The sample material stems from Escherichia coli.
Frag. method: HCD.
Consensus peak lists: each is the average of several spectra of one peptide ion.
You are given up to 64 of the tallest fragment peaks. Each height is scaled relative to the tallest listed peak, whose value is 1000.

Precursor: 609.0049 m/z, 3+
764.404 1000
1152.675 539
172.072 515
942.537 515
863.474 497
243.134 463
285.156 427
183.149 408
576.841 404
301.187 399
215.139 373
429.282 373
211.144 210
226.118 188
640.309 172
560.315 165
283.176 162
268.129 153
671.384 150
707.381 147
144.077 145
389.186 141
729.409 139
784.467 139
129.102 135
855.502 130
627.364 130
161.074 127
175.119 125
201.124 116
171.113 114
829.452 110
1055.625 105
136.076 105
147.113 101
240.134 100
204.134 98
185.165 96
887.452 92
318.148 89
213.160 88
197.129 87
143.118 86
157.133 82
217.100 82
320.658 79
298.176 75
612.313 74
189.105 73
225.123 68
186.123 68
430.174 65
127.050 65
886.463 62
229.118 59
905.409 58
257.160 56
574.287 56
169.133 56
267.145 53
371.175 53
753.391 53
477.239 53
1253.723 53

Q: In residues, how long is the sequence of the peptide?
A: Residue count: 18.

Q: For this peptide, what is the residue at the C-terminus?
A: K = lysine.

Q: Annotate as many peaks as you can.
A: 147.113 y1, 429.282 y4, 671.384 y6, 784.467 y7, 855.502 y8, 942.537 y9, 1055.625 y10, 1152.675 y11, 576.841 y11 2+, 1253.723 y12, 627.364 y12 2+, 172.072 b2, 285.156 b3, 129.102 y1-H2O, 267.145 b3-H2O, 268.129 b3-NH3, 144.077 a2, 257.160 a3, 283.176 int PGK, 298.176 int PIS, 318.148 int CIT, 389.186 int ACIT

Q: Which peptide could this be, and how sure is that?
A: NGLACITPISALNQPGKK [confident, 99%]

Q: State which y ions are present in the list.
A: y1, y4, y6, y7, y8, y9, y10, y11 and y12.

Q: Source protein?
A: Succinate dehydrogenase iron-sulfur subunit (sdhB, P07014), residues 71 to 88.